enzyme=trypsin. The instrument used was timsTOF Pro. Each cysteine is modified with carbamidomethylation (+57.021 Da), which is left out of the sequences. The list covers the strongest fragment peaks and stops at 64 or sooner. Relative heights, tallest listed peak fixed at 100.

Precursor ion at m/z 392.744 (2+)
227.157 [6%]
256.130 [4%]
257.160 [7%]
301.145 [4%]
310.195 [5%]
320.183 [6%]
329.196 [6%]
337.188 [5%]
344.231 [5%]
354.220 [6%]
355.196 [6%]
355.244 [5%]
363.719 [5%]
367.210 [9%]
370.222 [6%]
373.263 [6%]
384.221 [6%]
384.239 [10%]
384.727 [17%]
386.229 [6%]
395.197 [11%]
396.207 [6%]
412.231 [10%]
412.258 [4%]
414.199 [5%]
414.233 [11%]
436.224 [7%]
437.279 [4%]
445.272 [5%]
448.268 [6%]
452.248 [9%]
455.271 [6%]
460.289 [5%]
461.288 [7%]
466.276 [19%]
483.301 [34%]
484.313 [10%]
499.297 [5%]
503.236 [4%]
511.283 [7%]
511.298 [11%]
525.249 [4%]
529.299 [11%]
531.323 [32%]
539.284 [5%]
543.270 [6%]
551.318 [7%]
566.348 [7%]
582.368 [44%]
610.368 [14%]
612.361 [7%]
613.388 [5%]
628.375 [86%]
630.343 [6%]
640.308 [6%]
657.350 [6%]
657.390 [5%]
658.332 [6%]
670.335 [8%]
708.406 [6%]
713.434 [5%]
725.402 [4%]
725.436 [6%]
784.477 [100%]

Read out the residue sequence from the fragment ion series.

At charge 2+, a precursor m/z of 392.744 gives a neutral mass of 783.473 Da.

In the y series, reading runs from the C-terminus and begins at water plus a proton (19.018):
y ion 373.263: +354.245 = an unread stretch
y ion 460.289: +87.026 = S
y ion 531.323: +71.034 = A
y ion 628.375: +97.052 = P
How far from the last y ion to MH+? 156.11 = R

The b ions, taken from the N-terminus, build up from a proton (1.007):
b ion 412.231: +411.224 = an unread stretch
b ion 511.298: +99.067 = V
b ion 610.368: +99.070 = V
Last b -> MH+ - H2O (whole peptide): 156.10 = R

The assignment is RPASVVR, and calculation gives its mass as 783.472 Da.

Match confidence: 99%
Interpreted peaks: precursor+ (784.48) | y6+ (628.38) | a5+ (483.30) | y5+ (531.32) | b6+ (610.37) | b5+ (511.30) | b4-NH3+ (395.20) | b4+ (412.23) | a4+ (384.24) | y2-NH3+ (257.16) | int(PASV) (355.20) | y3+ (373.26) | y3-H2O+ (355.24) | y4+ (460.29) | int(PAS) (256.13)